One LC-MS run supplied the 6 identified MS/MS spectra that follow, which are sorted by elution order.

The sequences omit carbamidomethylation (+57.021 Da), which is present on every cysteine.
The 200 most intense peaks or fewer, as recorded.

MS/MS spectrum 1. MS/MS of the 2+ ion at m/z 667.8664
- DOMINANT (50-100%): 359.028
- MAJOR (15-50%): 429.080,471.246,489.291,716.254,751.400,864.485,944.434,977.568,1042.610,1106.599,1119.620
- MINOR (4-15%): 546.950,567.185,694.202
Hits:
1. VEELIM(+15.99)DTLKK | probable
Calculated monoisotopic mass: 1333.7163 Da
What each peak is:
ion	m/z
b4	471.246
y8(2+)	489.291
y6	751.400
y7	864.485
y8	977.568
y9-CH4SO	1042.610
y9	1106.599

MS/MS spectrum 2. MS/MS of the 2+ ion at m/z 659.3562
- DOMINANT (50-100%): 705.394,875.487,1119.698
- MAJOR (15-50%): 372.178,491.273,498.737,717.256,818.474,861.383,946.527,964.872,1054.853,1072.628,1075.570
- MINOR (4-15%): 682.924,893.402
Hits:
1. LEEAGLTISAASR | probable
Calculated monoisotopic mass: 1316.6936 Da
What each peak is:
ion	m/z
b3	372.178
y7	705.394
y8	818.474
y9	875.487
y10	946.527
y11	1075.570

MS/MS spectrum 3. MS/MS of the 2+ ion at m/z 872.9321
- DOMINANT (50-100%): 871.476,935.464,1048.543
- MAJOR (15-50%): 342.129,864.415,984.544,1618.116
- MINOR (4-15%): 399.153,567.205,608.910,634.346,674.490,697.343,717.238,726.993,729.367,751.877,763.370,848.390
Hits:
1. NAGPEDLIATEAM(+15.99)LQR | probable
Calculated monoisotopic mass: 1743.8461 Da
What each peak is:
ion	m/z
internal PED	342.129
internal GPED	399.153
b6-NH3	567.205
y5	634.346
y13(2+)	751.877
y6	763.370
y7	864.415
y8	935.464
y9-CH4SO	984.544
y9	1048.543

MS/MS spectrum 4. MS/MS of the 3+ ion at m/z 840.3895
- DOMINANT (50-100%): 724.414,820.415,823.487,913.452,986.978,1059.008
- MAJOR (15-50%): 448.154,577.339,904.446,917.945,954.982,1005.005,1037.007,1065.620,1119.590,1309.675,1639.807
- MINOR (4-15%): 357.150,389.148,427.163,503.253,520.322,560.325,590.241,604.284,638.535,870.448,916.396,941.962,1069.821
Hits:
1. TGCEVM(+15.99)SVSNEDENKVFGVVFR | probable
Calculated monoisotopic mass: 2518.1468 Da
What each peak is:
ion	m/z
internal CEV	389.148
b4	448.154
y4	520.322
y5-NH3	560.325
y5	577.339
y6	724.414
y14(2+)	820.415
y7	823.487
y16-H2O(2+)	904.446
y16(2+)	913.452
y17-CH4SO(2+)	954.982
y17(2+)	986.978
y9	1065.620
y11	1309.675
y14	1639.807

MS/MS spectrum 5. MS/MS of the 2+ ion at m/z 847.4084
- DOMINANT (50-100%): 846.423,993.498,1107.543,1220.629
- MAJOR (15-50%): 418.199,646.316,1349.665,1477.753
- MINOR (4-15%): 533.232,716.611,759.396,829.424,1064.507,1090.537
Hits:
1. SEGAELNFSILDGEGR | confident
Calculated monoisotopic mass: 1692.7955 Da
What each peak is:
ion	m/z
y4	418.199
y5	533.232
y6	646.316
y7	759.396
y9	993.498
y10	1107.543
y11	1220.629
y12	1349.665

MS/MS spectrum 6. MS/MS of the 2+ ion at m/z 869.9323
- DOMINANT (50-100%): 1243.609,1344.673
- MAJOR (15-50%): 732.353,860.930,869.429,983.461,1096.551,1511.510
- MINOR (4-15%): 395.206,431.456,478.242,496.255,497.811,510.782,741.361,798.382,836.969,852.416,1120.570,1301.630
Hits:
1. GSLHTFLNAFTYPDR | probable
Calculated monoisotopic mass: 1737.8475 Da
What each peak is:
ion	m/z
b4	395.206
b5-H2O	478.242
b5	496.255
y12-H2O(2+)	732.353
y12(2+)	741.361
y6	798.382
precursor-H2O(2+)	860.930
y8	983.461
y9	1096.551
y10	1243.609
y11	1344.673

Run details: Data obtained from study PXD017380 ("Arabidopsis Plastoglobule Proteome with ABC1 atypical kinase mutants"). The sample was obtained from Arabidopsis thaliana. The study asks how loss of ABC1 atypical kinases changes the protein composition of chloroplast plastoglobules and thylakoids in Arabidopsis. Wild type and null mutants abc1k1, abc1k3 and abc1k6 were grown on soil, and plastoglobule and thylakoid proteins were separated on two gels (biological replicates). Each lane was cut into gel slices and analysed by label-free LC-MS/MS. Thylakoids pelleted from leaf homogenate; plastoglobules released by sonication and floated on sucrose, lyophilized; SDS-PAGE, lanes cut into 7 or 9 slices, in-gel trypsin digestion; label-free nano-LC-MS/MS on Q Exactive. Conditions of this sample: strain: Col-0; time: 2.5 weeks growth; medium: soil, 16 hour photoperiod. Digested with trypsin. Measured on Q Exactive.